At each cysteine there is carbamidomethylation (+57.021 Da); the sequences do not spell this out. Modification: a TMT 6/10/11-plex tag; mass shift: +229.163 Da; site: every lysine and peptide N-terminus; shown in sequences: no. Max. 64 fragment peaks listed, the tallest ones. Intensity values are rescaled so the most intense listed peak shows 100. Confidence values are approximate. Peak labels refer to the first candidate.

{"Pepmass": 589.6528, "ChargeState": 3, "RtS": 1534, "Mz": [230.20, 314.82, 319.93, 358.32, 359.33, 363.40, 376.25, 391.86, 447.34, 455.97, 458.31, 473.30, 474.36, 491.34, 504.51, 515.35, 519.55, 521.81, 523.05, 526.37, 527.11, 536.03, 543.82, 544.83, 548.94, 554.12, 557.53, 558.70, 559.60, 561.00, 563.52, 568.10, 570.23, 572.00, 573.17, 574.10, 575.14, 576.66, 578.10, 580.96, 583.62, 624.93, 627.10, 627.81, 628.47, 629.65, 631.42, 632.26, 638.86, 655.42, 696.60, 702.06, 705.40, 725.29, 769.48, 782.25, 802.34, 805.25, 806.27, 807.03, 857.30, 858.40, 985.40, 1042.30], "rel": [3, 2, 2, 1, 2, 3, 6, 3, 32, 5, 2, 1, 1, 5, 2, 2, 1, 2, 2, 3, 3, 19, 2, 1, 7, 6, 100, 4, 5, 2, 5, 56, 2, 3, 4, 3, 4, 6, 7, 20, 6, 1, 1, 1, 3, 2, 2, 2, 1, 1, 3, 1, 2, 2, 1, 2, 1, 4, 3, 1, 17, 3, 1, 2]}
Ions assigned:
376.25 y1
391.86 y5^2+
455.97 y6^2+
491.34 y2
725.29 y4
857.30 b7
858.40 b7 isotope
Putative IDs: {"EVGIGGDQGPHDK": "99%"}
Formula: C70[13C]8H125N19[15N]2O25 | Calculated monoisotopic mass: 1765.9365 Da | Precursor error: +0.1 ppm | Cleavages seen: 5 of 12 | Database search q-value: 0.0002 | Protein: DNA-binding protein RFX5 (RFX5, P48382) | Taxon: Homo sapiens | Observed mass: 1765.937 Da | Residues whose order the peaks leave open: E1-D7, P10-H11

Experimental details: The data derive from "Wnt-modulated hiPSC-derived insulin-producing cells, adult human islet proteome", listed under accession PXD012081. The sample derives from Homo sapiens. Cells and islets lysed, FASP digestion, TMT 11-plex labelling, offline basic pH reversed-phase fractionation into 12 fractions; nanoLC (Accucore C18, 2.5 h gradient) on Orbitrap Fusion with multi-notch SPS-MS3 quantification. Enzymatic digestion was performed using trypsin. The mass spectrometer used was Orbitrap Fusion, with CID as the fragmentation method. Fragment m/z values are accurate only to about 0.5.